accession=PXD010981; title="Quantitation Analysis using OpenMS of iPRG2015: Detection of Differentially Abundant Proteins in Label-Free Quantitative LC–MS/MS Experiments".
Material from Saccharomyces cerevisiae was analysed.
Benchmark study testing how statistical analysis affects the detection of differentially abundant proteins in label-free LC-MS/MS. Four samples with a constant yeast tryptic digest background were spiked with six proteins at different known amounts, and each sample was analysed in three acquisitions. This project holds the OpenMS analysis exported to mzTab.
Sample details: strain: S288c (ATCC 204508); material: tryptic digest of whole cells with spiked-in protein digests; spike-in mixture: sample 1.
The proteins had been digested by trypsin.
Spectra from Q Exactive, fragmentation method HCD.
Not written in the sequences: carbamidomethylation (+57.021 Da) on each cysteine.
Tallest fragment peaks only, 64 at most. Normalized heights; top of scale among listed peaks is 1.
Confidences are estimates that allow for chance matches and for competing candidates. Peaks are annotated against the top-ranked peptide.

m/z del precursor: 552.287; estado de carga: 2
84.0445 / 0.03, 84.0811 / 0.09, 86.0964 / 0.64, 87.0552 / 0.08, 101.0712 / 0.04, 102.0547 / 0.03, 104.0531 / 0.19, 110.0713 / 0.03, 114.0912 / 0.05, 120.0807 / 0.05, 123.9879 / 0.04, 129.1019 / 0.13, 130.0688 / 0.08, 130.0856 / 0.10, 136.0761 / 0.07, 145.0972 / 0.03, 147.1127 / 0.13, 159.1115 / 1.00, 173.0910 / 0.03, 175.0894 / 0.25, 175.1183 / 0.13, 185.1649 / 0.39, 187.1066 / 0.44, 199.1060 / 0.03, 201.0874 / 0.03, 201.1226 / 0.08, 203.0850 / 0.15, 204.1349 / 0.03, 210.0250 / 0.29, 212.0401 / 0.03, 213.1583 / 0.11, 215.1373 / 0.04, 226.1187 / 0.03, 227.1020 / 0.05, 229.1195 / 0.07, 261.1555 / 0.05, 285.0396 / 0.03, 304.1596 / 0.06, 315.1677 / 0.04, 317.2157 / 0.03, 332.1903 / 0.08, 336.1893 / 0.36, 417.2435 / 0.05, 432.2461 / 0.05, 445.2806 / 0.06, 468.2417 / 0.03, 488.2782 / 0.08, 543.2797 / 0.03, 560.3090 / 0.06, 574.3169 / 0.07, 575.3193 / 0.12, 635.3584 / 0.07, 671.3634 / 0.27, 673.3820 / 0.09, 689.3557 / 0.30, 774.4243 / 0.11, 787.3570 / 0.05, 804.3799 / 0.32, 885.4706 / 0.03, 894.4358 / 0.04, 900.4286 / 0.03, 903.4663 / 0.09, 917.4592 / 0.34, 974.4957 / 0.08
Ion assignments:
ion	m/z
E-H2O immonium	84.0445
L/I immonium	86.0964
N immonium	87.0552
E immonium	102.0547
a2	159.1115
y1	175.1183
internal-VL-CO	185.1649
b2	187.1066
internal-VL	213.1583
y2	304.1596
y3	417.2435
y4	488.2782
prec-H2O^2	543.2797
y5	575.3193
y6	689.3557
y7-NH3	787.3570
y7	804.3799
y8-NH3	900.4286
y8	917.4592
Best hit: SVLDNSAIER [very strong, 99%]
Bond coverage: 8 of 9 | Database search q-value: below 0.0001 | Protein match: Mitochondrial-processing peptidase subunit beta (MAS1, P10507) | Protein's organism: Saccharomyces cerevisiae | Precursor neutral mass: 1102.559 Da